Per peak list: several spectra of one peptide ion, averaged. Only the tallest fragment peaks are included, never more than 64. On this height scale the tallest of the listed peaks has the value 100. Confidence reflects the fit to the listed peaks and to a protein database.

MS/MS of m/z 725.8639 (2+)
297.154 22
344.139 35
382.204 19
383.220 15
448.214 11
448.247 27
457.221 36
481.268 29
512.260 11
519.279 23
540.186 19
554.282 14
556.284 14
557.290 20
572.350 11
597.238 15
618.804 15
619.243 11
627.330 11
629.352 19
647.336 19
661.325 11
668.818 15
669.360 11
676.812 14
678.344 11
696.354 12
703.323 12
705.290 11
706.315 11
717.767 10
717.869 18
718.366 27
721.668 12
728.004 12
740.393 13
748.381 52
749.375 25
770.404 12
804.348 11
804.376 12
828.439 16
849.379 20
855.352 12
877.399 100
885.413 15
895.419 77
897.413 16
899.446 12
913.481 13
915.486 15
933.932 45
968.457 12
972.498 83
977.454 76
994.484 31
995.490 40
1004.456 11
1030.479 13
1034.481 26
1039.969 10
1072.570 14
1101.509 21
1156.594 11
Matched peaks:
448.247 y4
519.279 y5 +A
647.336 y6 +Q
748.381 y7 +T
895.419 y8 +M[+15.9949]
448.214 y8++
994.484 y9 +V
554.282 y10++ +L
618.804 y11++ +E
344.139 b3 +DVE
457.221 b4 +L
556.284 b5 +V
703.323 b6 +M[+15.9949]
804.376 b7 +T
877.399 y8-H2O
977.454 y9-NH3
749.375 y7 isotope
Call: DVELVM[+15.9949]TQASVSR, probability 99%
Elemental formula: C59H103N17O23S; Explained intensity: 42%; Order taken from the database: D1-V2, S10-R13

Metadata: In terms of species, the sample is from Zea mays. The method of fragmentation was CID.